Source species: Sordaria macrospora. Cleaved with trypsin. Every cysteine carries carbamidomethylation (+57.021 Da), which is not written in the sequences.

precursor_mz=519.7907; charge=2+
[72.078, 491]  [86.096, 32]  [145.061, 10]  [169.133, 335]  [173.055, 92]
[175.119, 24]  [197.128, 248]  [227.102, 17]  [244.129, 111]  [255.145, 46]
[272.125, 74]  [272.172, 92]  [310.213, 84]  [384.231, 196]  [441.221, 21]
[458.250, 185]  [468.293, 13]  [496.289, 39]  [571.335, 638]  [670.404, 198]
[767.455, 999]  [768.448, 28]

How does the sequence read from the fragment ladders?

The neutral mass of the precursor (m/z 519.7907, 2+) is 1037.567 Da.

Here is the y series, read from the C-terminus and starting from water plus a proton (19.018):
y1 175.119: +156.101 = R
y2 272.172: +97.053 = P
y3 458.250: +186.078 = W
y4 571.335: +113.085 = L/I
y5 670.404: +99.069 = V
y6 767.455: +97.051 = P
Last y -> MH+ (whole peptide): 271.12 = a gap, perhaps D + R

b-ion series, N-terminus onward, starting at 1.007 (a proton):
b2 173.055: +172.048 = a gap, perhaps D + G
b3 272.125: +99.070 = V

The steps fix (172.048 Da)VPVLWPR, where a mass stands for residues that they leave open. Any L could be I.

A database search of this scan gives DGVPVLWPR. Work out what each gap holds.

172.048 Da is DG, whose residues add up to 172.048.
Its calculated mass is 1037.566 Da, and the precursor gives 1037.567.

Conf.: secure
Ions assigned:
y1+ 175.119
y2+ 272.172
y3+ 458.250
y4+ 571.335
y5+ 670.404
y6+ 767.455
y6++ 384.231
b2+ 173.055
b3+ 272.125
y2-NH3+ 255.145
y3-NH3+ 441.221
a2+ 145.061
a3+ 244.129
internal VP-CO 169.133
internal VP 197.128
internal PVL 310.213
internal PVLW 496.289
L/I immonium 86.096